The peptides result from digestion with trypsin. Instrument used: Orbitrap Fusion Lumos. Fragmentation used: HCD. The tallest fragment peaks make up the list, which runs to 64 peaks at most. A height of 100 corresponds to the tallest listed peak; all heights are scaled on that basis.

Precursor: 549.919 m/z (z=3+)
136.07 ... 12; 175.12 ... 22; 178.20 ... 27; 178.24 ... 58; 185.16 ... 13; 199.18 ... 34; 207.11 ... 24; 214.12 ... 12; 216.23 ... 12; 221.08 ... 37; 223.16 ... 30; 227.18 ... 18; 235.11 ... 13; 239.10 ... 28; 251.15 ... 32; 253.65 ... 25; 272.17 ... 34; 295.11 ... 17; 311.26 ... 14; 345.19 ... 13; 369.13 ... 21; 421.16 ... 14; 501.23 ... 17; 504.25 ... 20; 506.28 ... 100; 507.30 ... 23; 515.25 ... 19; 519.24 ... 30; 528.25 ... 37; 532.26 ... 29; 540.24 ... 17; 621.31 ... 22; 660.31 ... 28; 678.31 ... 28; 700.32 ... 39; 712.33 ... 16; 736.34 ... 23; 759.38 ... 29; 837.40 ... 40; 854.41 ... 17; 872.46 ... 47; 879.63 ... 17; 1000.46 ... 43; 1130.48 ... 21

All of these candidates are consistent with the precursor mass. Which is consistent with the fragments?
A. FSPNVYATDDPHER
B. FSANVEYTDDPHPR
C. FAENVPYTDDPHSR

B, namely FSANVEYTDDPHPR. Matched b and y fragment ions: 2 for A, 9 for B and 1 for C.

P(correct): 99%
Peaks accounted for: 136.07 [immonium Y]; 175.12 [y1]; 207.11 [a2]; 235.11 [b2]; 253.65 [y4++]; 272.17 [y2]; 506.28 [y4]; 621.31 [y5]; 736.34 [y6]; 837.40 [y7]; 1000.46 [y8]